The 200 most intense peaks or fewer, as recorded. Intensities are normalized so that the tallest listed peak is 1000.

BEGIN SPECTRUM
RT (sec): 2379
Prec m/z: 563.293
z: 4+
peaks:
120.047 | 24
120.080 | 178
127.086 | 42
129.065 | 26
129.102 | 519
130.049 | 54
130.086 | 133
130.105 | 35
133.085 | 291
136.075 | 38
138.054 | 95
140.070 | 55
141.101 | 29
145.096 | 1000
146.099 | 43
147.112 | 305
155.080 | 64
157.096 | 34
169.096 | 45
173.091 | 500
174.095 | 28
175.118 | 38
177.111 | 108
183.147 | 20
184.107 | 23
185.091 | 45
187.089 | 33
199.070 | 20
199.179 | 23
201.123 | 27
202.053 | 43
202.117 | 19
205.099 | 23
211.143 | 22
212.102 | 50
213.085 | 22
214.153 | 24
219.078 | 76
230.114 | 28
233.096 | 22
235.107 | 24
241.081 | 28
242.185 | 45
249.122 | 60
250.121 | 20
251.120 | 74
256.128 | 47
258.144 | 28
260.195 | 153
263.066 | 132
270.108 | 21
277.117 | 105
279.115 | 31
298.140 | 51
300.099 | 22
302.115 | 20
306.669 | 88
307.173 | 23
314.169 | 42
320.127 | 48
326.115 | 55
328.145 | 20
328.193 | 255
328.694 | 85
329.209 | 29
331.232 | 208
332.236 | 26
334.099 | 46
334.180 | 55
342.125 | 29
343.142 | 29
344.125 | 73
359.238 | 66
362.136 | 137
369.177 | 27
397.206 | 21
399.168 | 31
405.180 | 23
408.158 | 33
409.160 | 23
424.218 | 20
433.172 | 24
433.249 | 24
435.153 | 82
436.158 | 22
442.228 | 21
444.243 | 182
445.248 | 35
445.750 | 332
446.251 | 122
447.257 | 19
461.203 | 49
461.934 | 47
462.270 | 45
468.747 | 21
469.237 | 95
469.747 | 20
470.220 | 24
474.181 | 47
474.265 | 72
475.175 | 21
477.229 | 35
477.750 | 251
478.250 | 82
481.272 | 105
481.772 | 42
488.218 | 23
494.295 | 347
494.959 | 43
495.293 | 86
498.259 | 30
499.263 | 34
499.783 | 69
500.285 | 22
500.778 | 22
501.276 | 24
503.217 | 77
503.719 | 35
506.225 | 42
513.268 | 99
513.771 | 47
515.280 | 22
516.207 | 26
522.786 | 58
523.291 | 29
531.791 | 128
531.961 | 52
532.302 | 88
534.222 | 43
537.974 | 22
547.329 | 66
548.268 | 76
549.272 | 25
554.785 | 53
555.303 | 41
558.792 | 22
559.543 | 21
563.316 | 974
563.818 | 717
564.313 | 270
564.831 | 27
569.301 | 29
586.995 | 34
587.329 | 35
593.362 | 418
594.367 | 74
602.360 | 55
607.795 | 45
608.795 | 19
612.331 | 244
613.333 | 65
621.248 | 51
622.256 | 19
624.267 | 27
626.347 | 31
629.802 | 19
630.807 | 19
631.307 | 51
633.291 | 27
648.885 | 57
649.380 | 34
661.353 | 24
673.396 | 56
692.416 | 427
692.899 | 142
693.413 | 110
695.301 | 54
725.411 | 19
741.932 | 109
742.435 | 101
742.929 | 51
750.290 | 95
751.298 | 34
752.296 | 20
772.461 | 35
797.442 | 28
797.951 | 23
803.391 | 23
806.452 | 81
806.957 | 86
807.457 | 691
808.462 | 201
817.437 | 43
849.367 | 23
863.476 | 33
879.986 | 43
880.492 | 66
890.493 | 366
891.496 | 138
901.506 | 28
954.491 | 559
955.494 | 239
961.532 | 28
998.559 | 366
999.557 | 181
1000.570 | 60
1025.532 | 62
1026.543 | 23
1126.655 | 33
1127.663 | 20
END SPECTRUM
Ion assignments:
175.118	y(1)
359.238	y(3)
474.265	y(4)
602.360	y(5)
673.396	y(6)
772.461	y(7)
901.506	y(8)
998.559	y(9)
499.783	y(9)^2
1126.655	y(10)
648.885	y(12)^2
461.934	y(13)^3
741.932	y(14)^2
494.959	y(14)^3
806.452	y(15)^2
537.974	y(15)^3
879.986	y(16)^2
586.995	y(16)^3
230.114	b(2)
631.307	b(17)^3
328.193	y(6)-H2O^2
797.442	y(15)-H2O^2
212.102	b(2)-H2O
213.085	b(2)-NH3
343.142	b(3)-H2O
344.125	b(3)-NH3
474.181	b(4)-H2O
621.248	b(5)-H2O
750.290	b(6)-H2O
849.367	b(7)-H2O
202.117	a(2)
558.792	precursor-H2O^4
120.080	F immonium
328.694	y(6)-H2O^2 13C
462.270	y(13)^3 13C
500.285	y(9)^2 13C
587.329	y(16)^3 13C
622.256	b(5)-H2O 13C
742.435	y(14)^2 13C
751.298	b(6)-H2O 13C
752.296	b(6)-H2O 13C2
806.957	y(15)^2 13C
880.492	y(16)^2 13C
999.557	y(9) 13C
1000.570	y(9) 13C2
1127.663	y(10) 13C
Suggested sequence: QTMMFEVSGIKPEVAKDALR (confidence 0.99)
Modified residues: none
Molecular formula: C98H164N26O30S2
Monoisotopic mass: 2249.1548 Da
Bonds covered: 15 of 19
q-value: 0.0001
Measured neutral mass: 2249.143 Da

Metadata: Proteins were digested with trypsin. Instrument used: Orbitrap Exploris 480. Fragmentation used: HCD.